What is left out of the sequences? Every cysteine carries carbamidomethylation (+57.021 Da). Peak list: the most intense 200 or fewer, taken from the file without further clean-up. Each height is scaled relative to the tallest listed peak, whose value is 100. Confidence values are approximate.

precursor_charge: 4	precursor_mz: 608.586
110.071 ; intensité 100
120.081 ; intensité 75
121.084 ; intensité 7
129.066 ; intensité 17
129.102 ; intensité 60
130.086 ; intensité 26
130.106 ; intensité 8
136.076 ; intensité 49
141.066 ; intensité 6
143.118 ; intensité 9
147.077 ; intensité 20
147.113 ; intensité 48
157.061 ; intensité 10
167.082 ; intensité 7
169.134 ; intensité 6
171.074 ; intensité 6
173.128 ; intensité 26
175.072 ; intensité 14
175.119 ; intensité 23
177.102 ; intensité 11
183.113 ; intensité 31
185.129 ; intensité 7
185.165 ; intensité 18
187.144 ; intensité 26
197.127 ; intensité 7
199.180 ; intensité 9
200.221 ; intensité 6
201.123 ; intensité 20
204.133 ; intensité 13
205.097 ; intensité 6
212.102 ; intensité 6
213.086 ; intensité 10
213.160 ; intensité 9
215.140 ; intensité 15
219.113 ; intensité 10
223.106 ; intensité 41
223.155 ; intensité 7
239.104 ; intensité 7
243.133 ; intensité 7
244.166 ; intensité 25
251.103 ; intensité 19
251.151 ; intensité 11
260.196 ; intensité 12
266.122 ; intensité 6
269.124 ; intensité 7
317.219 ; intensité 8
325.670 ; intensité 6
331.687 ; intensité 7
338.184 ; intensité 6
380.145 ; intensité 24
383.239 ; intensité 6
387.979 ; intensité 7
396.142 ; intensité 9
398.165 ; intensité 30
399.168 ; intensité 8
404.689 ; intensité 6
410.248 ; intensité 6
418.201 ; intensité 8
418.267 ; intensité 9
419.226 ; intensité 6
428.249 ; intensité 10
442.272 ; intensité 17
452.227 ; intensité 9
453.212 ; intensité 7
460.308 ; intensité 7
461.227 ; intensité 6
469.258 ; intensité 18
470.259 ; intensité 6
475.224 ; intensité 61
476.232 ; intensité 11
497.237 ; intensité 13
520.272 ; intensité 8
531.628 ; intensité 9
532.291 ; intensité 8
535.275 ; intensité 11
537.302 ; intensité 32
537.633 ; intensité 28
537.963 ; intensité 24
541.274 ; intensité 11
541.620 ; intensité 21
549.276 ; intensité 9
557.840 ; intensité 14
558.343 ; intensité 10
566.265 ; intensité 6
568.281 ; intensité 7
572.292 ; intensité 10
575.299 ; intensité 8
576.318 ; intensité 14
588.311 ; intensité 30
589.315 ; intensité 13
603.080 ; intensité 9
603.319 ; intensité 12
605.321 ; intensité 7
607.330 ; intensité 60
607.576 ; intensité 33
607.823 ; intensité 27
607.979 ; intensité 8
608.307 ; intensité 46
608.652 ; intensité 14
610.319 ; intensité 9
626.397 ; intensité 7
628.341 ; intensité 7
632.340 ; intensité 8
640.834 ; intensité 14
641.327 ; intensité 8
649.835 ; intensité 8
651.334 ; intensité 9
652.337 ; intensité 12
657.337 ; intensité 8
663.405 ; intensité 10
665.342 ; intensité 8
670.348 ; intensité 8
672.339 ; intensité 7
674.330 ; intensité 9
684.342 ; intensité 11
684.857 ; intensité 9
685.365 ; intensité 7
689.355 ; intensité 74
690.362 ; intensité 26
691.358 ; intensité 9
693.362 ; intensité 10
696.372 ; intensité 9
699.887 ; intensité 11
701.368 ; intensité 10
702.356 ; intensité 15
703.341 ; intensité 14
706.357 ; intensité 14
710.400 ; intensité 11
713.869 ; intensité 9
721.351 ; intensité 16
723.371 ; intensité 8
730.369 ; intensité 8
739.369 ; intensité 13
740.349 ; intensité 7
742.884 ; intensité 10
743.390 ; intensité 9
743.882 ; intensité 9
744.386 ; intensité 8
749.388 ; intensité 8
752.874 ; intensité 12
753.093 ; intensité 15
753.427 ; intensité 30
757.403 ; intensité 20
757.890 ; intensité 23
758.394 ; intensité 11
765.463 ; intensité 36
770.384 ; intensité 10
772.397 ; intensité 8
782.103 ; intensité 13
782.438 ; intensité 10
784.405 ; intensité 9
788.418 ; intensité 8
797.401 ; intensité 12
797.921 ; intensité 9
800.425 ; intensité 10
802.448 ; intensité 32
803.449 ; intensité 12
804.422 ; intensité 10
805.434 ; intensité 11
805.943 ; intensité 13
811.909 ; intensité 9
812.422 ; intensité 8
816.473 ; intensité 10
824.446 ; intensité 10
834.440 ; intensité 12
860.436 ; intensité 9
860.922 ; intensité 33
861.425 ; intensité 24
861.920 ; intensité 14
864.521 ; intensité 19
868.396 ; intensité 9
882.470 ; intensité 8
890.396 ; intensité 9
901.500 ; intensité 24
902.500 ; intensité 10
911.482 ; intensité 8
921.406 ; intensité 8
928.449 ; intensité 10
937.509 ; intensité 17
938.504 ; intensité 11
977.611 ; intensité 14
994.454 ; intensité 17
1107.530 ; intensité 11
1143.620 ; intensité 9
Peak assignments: 110.07 [Imm-H] | 129.10 [y1-H2O+] | 130.09 [y1-NH3+] | 130.11 [y1-H2O+ 13C] | 136.08 [Imm-Y] | 147.08 [a2+] | 147.11 [y1+] | 157.06 [b2-H2O+] | 175.07 [b2+] | 201.12 [y4-NH3++] | 204.13 [y2+] | 317.22 [y3+] | 380.15 [int(SEY)] | 383.24 [y7++] | 418.27 [y4+] | 442.27 [y12+++] | 557.84 [y10++] | 558.34 [y10++ 13C] | 753.09 [y19+++] | 753.43 [y19+++ 13C] | 765.46 [y7+] | 782.10 [y20+++] | 782.44 [y20+++ 13C] | 784.41 [b13++] | 864.52 [y8+] | 882.47 [b15++] | 977.61 [y9+] | 994.45 [b8+] | 1107.53 [b9+]
Peptide call: SSEYERIEIPIHIVPHITIGK [0.99]
Matched intensity: 23%
Bonds covered: 13 of 20
Protein: Lys-63-specific deubiquitinase BRCC36 (Brcc3, P46737)
Measured neutral mass: 2430.315 Da

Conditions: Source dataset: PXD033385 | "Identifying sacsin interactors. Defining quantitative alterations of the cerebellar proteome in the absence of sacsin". The study covers Homo sapiens and Mus musculus. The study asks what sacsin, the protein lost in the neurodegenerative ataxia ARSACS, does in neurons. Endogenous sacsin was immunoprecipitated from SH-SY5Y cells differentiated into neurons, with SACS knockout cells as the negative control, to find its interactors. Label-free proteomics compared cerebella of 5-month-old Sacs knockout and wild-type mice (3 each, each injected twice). Experimental condition: strain: C57BL/6; material: cerebellum; genotype: wild type; extract: whole tissue lysate (8 M urea); method: Orbitrap Exploris 480. Proteolytic enzyme: trypsin. The method of fragmentation was HCD.